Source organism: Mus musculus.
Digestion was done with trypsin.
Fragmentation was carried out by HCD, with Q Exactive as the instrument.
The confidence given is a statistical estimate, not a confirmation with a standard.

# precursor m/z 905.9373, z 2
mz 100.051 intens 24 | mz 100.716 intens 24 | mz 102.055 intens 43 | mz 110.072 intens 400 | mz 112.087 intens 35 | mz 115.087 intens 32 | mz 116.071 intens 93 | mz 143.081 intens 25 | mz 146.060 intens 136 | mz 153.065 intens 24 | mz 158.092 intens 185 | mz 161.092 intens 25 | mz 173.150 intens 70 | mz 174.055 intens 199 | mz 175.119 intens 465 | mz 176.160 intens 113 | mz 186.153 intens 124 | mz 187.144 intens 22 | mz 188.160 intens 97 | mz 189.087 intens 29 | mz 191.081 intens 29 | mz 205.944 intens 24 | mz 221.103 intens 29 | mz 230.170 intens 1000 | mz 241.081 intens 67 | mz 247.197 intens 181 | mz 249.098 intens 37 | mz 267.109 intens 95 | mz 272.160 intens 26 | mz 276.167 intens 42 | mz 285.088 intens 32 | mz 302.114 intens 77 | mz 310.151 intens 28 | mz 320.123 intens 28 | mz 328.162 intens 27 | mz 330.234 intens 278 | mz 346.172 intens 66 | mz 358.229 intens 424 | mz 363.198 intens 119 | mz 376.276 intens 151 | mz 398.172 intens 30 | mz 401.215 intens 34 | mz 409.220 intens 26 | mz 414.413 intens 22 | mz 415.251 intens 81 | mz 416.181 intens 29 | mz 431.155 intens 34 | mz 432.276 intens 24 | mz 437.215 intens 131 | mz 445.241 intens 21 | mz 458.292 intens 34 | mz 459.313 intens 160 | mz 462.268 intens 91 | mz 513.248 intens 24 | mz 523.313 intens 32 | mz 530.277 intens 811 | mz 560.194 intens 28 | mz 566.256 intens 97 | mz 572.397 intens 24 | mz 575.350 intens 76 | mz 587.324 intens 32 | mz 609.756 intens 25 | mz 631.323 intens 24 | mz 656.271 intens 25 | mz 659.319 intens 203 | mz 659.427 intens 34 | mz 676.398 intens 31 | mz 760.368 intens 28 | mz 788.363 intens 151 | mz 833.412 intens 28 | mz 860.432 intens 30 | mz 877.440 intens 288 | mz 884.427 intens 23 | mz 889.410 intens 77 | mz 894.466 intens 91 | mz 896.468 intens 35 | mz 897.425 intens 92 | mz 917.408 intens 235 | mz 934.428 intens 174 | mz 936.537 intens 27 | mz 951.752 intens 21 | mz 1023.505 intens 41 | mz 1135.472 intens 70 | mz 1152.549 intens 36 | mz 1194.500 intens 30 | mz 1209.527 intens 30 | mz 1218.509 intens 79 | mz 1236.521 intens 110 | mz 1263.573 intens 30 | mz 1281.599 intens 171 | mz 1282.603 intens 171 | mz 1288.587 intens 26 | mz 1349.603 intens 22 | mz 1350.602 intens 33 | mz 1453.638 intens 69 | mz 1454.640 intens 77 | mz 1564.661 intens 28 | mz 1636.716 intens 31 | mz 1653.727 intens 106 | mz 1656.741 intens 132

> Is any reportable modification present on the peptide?
Yes. The peptide carries the following: a TMT 6/10/11-plex tag on the N-terminus and dioxidation on W7.

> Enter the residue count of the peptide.
Its length is 13 residues.

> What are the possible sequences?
{"[TMT6plex]-QGDEEEW[Dioxidation]TIVSTR": "90%"}

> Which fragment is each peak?
102.055 = E immonium | 112.087 = R-NH3 immonium | 158.092 = y1-NH3+ | 161.092 = int(ST-CO) | 175.119 = y1+ | 189.087 = int(ST) | 230.170 = whole tag | 276.167 = y2+ | 302.114 = int(W[Dioxidation]T-H2O) | 320.123 = int(W[Dioxidation]T) | 330.234 = a1+ | 346.172 = y3-NH3+ | 358.229 = b1+ | 363.198 = y3+ | 415.251 = b2+ | 445.241 = y4-NH3+ | 462.268 = y4+ | 513.248 = b3-NH3+ | 530.277 = b3+ | 575.350 = y5+ | 631.323 = a4+ | 659.319 = b4+ | 676.398 = y6+ | 760.368 = a5+ | 788.363 = b5+ | 877.440 = y7-NH3+ | 889.410 = a6+ | 894.466 = y7+ | 897.425 = prec-NH3++ | 917.408 = b6+ | 1023.505 = y8+ | 1135.472 = b7+ | 1152.549 = y9+ | 1218.509 = b8-H2O+ | 1236.521 = b8+ | 1263.573 = y10-H2O+ | 1281.599 = y10+ | 1282.603 = y10+ iso1 | 1349.603 = b9+ | 1350.602 = b9+ iso1 | 1453.638 = y12+ | 1454.640 = y12+ iso1

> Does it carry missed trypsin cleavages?
Missed cleavages: none.

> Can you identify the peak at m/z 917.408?
m/z 917.408 corresponds to b6+, i.e. the first 6 residues (QGDEEE), charge 1+.